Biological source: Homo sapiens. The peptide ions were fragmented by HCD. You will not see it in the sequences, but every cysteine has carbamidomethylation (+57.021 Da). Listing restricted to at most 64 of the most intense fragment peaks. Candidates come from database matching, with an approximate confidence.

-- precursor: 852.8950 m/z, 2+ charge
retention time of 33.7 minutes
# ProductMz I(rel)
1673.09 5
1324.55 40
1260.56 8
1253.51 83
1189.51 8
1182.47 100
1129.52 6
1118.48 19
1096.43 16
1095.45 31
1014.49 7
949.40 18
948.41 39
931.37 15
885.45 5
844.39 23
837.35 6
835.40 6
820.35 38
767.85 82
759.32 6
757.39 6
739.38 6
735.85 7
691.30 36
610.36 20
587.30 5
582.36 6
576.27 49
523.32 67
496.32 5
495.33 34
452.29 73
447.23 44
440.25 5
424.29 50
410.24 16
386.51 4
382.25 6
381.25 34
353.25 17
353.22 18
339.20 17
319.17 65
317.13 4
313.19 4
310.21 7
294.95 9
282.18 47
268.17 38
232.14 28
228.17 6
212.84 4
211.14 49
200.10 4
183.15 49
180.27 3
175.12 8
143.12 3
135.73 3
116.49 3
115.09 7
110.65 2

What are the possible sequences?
{"GLPLAASM(ox)QEDEQSGR": "99%"}

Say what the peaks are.
143.12 -> a(2), 175.12 -> y(1), 183.15 -> LP-CO internal, 211.14 -> LP internal, 232.14 -> y(2), 268.17 -> b(3), 282.18 -> PLA internal, 319.17 -> y(3), 353.22 -> PLAA internal, 353.25 -> a(4), 381.25 -> b(4), 424.29 -> a(5), 440.25 -> PLAAS internal, 447.23 -> y(4), 452.29 -> b(5), 495.33 -> a(6), 523.32 -> b(6), 576.27 -> y(5), 582.36 -> a(7), 610.36 -> b(7), 691.30 -> y(6), 739.38 -> b(8)-H2O, 757.39 -> b(8), 767.85 -> y(14)++, 820.35 -> y(7), 844.39 -> parent-NH3++, 885.45 -> b(9), 931.37 -> y(8)-NH3, 948.41 -> y(8), 1014.49 -> b(10), 1095.45 -> y(9), 1118.48 -> y(10)-CH4SO, 1129.52 -> b(11), 1182.47 -> y(10), 1189.51 -> y(11)-CH4SO, 1253.51 -> y(11), 1324.55 -> y(12)

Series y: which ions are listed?
y1, y2, y3, y4, y5, y6, y7, y8, y9, y10, y11, y12 and y14.

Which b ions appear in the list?
b3, b4, b5, b6, b7, b8, b9, b10 and b11.